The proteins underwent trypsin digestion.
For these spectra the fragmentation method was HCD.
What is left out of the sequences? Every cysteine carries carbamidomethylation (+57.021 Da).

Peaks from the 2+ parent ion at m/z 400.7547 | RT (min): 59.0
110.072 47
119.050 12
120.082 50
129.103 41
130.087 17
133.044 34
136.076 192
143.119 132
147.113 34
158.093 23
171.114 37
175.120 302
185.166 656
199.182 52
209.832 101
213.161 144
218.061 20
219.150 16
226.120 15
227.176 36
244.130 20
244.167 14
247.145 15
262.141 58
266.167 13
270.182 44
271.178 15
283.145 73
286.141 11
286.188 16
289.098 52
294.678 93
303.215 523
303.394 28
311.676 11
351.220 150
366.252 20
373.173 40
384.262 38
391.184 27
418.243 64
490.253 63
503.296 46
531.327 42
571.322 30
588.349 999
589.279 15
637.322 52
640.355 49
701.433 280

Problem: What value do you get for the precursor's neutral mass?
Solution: The neutral mass is 799.495 Da, from (m/z − 1.00728) × 2.

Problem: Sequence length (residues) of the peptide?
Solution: It contains 7 residues.

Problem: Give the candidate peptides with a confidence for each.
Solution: VLGLDKR (0.99)

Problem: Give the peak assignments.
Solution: 143.12 [int. LG-CO] | 158.09 [y1-NH3] | 171.11 [int. LG] | 175.12 [y1] | 185.17 [a2] | 213.16 [b2] | 244.13 [int. DK] | 266.17 [y4^2] | 270.18 [b3] | 286.14 [int. GLD] | 286.19 [y2-NH3] | 294.68 [y5^2] | 303.22 [y2] | 351.22 [y6^2] | 418.24 [y3] | 531.33 [y4] | 571.32 [y5-NH3] | 588.35 [y5] | 701.43 [y6]